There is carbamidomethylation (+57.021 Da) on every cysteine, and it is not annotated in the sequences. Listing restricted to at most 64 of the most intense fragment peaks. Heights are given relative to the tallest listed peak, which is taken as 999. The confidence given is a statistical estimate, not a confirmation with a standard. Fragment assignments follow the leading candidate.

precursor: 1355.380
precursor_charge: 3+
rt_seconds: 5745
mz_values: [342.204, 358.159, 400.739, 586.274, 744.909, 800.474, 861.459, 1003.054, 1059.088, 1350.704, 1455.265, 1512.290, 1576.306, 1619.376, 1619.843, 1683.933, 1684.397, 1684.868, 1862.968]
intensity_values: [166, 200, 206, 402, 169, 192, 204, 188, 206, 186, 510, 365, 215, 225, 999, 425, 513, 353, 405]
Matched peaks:
y6 800.474
y6^2 400.739
y12^2 744.909
y18^2 1059.088
y28^2 1619.376
b3 +DLI 342.204
b5 +ED 586.274
IED internal 358.159
Plausible peptides:
  DLIEDLKSELSSNFEQVILGLMTPTVLYDVQELRR: 60%
  another sequence or form: 40%
Neutral mass: 4063.118 Da

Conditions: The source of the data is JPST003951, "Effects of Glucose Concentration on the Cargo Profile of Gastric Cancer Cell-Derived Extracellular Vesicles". The sample is from Mus musculus. Sample details: strain: GAN-KP gastric cancer cells; material: extracellular vesicles from conditioned medium. Digestion: trypsin. The instrument in this experiment was Q Exactive.